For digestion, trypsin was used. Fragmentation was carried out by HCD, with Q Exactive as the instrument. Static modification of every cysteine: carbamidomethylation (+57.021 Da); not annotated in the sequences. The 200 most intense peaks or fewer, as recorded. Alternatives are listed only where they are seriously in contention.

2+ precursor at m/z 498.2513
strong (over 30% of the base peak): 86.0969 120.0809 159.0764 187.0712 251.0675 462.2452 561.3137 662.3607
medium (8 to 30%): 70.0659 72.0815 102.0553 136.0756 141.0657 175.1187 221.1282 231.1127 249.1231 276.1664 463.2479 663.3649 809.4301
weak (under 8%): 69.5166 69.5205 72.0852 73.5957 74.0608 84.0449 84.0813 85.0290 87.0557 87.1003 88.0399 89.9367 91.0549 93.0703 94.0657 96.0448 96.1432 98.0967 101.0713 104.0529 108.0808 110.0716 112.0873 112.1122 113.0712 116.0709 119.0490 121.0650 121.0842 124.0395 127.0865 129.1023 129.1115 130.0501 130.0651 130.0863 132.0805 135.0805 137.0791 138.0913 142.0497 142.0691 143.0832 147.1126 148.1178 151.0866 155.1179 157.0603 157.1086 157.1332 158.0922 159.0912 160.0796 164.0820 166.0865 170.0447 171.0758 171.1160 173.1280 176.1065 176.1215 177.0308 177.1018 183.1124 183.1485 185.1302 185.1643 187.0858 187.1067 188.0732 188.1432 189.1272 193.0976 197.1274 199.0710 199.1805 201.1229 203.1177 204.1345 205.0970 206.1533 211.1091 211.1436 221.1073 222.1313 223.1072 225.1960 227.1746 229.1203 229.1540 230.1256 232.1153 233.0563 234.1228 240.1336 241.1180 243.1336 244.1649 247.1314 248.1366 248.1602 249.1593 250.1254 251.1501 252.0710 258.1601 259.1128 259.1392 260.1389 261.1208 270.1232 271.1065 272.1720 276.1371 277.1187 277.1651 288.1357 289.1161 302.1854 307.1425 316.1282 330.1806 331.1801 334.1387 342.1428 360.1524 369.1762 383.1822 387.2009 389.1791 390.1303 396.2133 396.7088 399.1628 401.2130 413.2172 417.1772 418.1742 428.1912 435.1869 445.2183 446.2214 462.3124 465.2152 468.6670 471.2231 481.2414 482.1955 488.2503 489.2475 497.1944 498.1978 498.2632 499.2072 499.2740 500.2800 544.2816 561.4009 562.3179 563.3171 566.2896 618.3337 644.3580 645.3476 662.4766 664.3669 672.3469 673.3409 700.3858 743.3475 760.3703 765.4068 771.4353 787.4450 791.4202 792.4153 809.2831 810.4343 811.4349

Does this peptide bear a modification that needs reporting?
No, none to report.

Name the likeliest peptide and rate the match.
GEFTVWTR (confidence 99%)

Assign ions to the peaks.
72.08  imm(V)
74.06  imm(T)
84.04  imm(E-H2O)
102.06  imm(E)
112.09  imm(R-NH3)
120.08  imm(F)
121.08  imm(F) 13C
157.11  y_1-H2O
158.09  y_1-NH3
159.08  a_2
159.09  imm(W)
160.08  a_2 13C
173.13  TV-CO internal
175.12  y_1
176.12  y_1 13C
183.11  TV-H2O internal
187.07  b_2
188.07  b_2 13C
201.12  TV internal
221.13  FT-CO internal
222.13  FT-CO internal 13C
231.11  FT-H2O internal
232.12  FT-H2O internal 13C
249.12  FT internal
250.13  FT internal 13C
259.14  y_2-NH3
260.14  WT-CO internal
270.12  WT-H2O internal
276.17  y_2
277.12  EF internal
288.14  WT internal
316.13  b_3-H2O
334.14  b_3
387.20  TVW internal
396.21  y_6-H2O²⁺
396.71  y_6-NH3²⁺
417.18  b_4-H2O
435.19  b_4
445.22  y_3-NH3
446.22  y_3-NH3 13C
462.25  y_3
463.25  y_3 13C
488.25  TVWT internal
489.25  prec-H2O²⁺
544.28  y_4-NH3
561.31  y_4
562.32  y_4 13C
563.32  y_4 13C2
662.36  y_5
663.36  y_5 13C
664.37  y_5 13C2
791.42  y_6-H2O
809.43  y_6
810.43  y_6 13C
811.43  y_6 13C2

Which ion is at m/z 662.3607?
Assignment for m/z 662.3607: y_5, i.e. the last 5 residues (TVWTR), charge 1+.

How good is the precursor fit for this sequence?
Theoretical m/z = 498.2509, thus error = +0.8 ppm.